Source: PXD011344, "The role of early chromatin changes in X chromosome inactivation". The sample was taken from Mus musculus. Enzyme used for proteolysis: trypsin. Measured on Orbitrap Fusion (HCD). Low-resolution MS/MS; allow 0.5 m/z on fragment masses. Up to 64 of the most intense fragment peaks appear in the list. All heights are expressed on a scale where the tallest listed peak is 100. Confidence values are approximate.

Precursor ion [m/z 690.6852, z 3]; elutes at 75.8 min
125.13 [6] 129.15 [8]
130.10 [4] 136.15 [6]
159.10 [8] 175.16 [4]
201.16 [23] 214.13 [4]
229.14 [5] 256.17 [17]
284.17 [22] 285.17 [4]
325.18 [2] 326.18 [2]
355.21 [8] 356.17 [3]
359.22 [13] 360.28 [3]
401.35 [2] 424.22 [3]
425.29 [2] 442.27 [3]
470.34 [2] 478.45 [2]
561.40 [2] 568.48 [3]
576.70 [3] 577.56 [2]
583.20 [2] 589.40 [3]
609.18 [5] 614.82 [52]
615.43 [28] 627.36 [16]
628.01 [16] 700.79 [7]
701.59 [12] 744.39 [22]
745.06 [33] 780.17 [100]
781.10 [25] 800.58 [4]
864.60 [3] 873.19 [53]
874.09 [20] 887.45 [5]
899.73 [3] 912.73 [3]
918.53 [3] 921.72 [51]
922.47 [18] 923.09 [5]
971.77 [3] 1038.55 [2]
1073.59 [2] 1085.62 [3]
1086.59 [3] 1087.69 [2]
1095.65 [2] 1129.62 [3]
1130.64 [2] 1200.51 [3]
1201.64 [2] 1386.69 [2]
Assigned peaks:
y14^2+	780.17
y15^2+	873.19
y16^3+	614.82
y16^2+	921.72
a2	201.16
y13^2+	744.39
y11^2+	627.36
y3	359.22
imm W	159.10
y12^2+	700.79
b2	229.14
y8	887.45
y1	175.16
y3 isotope	360.28
b3	326.18
y5	561.40
b5	583.20
Match: DIPWASFPLRPTQSDSPR (confidence 0.99)
PTMs: none
Formula: C93H140N26O28
Theoretical neutral mass: 2069.0330 Da
Intensity explained: 54%
Cleavages seen: 10 of 17
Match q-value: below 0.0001
Protein match: TRIO and F-actin-binding protein (Triobp, Q99KW3)
Location: 576-593
Taxon: Mus musculus